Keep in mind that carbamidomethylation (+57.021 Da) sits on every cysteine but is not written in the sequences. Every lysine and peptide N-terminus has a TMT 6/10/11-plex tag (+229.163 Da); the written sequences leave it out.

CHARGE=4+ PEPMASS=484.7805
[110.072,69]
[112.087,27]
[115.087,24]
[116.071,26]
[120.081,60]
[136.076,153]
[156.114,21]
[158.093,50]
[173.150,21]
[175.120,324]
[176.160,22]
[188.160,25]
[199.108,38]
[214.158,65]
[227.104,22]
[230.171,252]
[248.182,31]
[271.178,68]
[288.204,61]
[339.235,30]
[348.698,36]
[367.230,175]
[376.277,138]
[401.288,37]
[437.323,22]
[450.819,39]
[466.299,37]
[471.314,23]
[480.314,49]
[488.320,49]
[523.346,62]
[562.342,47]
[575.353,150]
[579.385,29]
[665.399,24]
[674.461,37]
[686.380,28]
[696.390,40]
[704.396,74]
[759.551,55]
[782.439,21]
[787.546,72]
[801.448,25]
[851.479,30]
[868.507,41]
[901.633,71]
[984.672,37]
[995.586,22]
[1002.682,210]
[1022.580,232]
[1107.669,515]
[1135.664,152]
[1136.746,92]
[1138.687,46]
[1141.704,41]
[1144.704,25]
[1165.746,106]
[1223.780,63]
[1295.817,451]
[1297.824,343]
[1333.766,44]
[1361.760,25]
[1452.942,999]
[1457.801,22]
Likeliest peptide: HIMTRPGIPESSLLR
Estimated confidence: very high, 99%
Modified residues: only the fixed ones
Formula: C82[13C]4H147N24[15N]O23S
Monoisotopic mass: 1935.0927 Da
Share of listed intensity explained: 40%
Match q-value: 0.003
Source protein: General transcription factor 3C polypeptide 1 (GTF3C1, Q12789)
Position in protein: 2009-2023
Protein's organism: Homo sapiens
Identified fragments:
[110.072,69] H immonium
[112.087,27] R-NH3 immonium
[115.087,24] unknown
[116.071,26] unknown
[120.081,60] unknown
[136.076,153] unknown
[156.114,21] unknown
[158.093,50] y(1)-NH3
[173.150,21] unknown
[175.120,324] y(1)
[176.160,22] unknown
[188.160,25] unknown
[199.108,38] unknown
[214.158,65] unknown
[227.104,22] unknown
[230.171,252] whole tag
[248.182,31] unknown
[271.178,68] y(2)-NH3
[288.204,61] y(2)
[339.235,30] a(1)
[348.698,36] unknown
[367.230,175] b(1)
[376.277,138] unknown
[401.288,37] y(3)
[437.323,22] unknown
[450.819,39] unknown
[466.299,37] unknown
[471.314,23] unknown
[480.314,49] b(2)
[488.320,49] y(4)
[523.346,62] unknown
[562.342,47] unknown
[575.353,150] y(5)
[579.385,29] unknown
[665.399,24] unknown
[674.461,37] unknown
[686.380,28] y(6)-H2O
[696.390,40] unknown
[704.396,74] y(6)
[759.551,55] unknown
[782.439,21] unknown
[787.546,72] unknown
[801.448,25] y(7)
[851.479,30] b(5)-NH3
[868.507,41] b(5)
[901.633,71] unknown
[984.672,37] unknown
[995.586,22] unknown
[1002.682,210] unknown
[1022.580,232] b(7)
[1107.669,515] a(8)
[1135.664,152] b(8)
[1136.746,92] unknown
[1138.687,46] unknown
[1141.704,41] unknown
[1144.704,25] unknown
[1165.746,106] unknown
[1223.780,63] unknown
[1295.817,451] unknown
[1297.824,343] unknown
[1333.766,44] a(10)
[1361.760,25] b(10)
[1452.942,999] unknown
[1457.801,22] unknown

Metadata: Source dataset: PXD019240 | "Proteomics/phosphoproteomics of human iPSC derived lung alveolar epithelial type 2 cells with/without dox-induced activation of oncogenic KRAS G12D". Sample origin: Homo sapiens. Conditions of this sample: strain: iPSC line with NKX2-1 GFP and SFTPC tdTomato reporters; material: iPSC-derived alveolar epithelial type 2 cells; genotype: doxycycline-inducible KRAS G12D in AAVS1; extract: whole proteome; tmt mix: doxycycline vs vehicle. Cleaved with trypsin. Spectra were acquired on Q Exactive HF-X. Fragment m/z values are singly charged equivalents where a charge could be assigned, and as recorded otherwise.